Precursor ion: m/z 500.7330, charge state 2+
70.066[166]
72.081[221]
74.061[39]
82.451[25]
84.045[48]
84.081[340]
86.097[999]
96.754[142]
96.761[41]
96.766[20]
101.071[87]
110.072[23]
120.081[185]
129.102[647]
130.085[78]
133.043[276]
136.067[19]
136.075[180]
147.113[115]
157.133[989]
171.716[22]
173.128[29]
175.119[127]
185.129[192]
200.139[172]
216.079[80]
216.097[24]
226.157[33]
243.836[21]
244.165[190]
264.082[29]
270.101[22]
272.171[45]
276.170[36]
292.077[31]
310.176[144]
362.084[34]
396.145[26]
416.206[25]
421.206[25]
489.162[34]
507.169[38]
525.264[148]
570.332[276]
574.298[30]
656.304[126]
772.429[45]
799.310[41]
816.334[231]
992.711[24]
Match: AIC[Carbamidomethyl]MSQYK
Confidence in the match: 99%
Matched intensity: 69%
Bond coverage: 5 of 7
Protein: Choline/carnitine acyltransferase domain-containing protein (TRIADDRAFT_21352, B3RPE6)
Fragment assignments:
y1: 147.113
y2: 310.176
y4: 525.264
y5: 656.304
y6: 816.334
b2: 185.129
y1-H2O: 129.102
y1-NH3: 130.085
y3-NH3: 421.206
y6-NH3: 799.310
a2: 157.133
internal SQ: 216.097
internal C[Carbamidomethyl]M-CO: 264.082
internal C[Carbamidomethyl]M: 292.077
internal C[Carbamidomethyl]MSQ: 507.169
Imm-Q-NH3: 84.045
Imm-K-NH3: 84.081
Imm-L/I: 86.097
Imm-Q: 101.071
Imm-C(cam): 133.043
Imm-Y: 136.075

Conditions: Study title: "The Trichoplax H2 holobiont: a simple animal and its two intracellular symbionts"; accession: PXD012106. The sample is from Trichoplax sp. H2. Sample conditions: material: whole animals. The proteins were cleaved with trypsin. The instrument was Q Exactive, and the fragmentation method was HCD.